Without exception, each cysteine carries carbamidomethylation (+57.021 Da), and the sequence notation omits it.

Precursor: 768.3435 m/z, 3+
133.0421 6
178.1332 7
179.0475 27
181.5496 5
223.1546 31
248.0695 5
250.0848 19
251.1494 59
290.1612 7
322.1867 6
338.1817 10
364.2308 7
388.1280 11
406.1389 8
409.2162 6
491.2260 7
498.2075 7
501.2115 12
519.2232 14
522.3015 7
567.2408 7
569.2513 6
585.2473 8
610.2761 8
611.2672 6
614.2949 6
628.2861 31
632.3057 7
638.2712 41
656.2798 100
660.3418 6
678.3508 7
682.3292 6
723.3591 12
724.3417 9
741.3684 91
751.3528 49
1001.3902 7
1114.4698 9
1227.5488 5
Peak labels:
ion	m/z
y1	179.05
y2	250.08
b10	1114.47
b9	1001.39
imm(C(cam))	133.04
b11	1227.55
Call: NACHLSCSALLQDNIADAVAC
Estimated probability: 0.90
Modified residues: only the fixed ones | Molecular formula: C92H151N29O34S3 | Calculated monoisotopic mass: 2302.0140 Da | Error: -2.3 ppm | Matched intensity: 11% | Backbone bonds with an ion: 5 of 20 | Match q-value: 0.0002 | Source protein: Lysozyme C (LYZ, P61626) | Protein's organism: Homo sapiens | Order taken from the database: N1-A9, Q12-V19

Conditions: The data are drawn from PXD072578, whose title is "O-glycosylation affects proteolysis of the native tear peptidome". Taxonomy: Homo sapiens. Sample conditions: material: tear fluid; extract: endogenous peptides (10 kDa filtrate). These are peptides measured without any protease digest. The spectra come from Orbitrap Eclipse, and fragmentation was by HCD.